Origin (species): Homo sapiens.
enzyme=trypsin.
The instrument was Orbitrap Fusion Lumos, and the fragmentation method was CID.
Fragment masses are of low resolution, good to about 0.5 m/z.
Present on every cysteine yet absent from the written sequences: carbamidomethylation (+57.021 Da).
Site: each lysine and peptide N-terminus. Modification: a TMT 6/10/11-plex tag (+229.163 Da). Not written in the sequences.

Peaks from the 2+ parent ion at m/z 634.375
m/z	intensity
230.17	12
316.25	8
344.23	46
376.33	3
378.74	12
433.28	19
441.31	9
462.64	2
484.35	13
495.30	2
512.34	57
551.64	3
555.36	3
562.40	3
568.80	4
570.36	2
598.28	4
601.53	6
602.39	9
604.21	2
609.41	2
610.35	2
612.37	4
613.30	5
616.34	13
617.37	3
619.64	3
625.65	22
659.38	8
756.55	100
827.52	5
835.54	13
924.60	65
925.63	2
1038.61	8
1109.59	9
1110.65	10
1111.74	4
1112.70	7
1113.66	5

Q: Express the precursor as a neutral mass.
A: Applying (m/z − 1.00728) × 2 yields 1266.735 Da.

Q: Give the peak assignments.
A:
376.33 → y1 +K
433.28 → y2 +G
562.40 → y3 +E
659.38 → y4 +P
756.55 → y5 +P
378.74 → y5++
827.52 → y6 +A
924.60 → y7 +P
344.23 → b1 +N
441.31 → b2 +P
512.34 → b3 +A
609.41 → b4 +P
835.54 → b6 +PE
495.30 → b3-NH3
316.25 → a1
484.35 → a3
625.65 → precursor-H2O++
925.63 → y7 13C

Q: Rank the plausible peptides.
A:
1. NPAPPEGK (confidence 99%)

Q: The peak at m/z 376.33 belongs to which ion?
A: Identity of m/z 376.33: y1 - the last residue (K), charge 1+.

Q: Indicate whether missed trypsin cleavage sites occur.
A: Count: 0.

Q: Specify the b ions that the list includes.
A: b1, b2, b3, b4 and b6.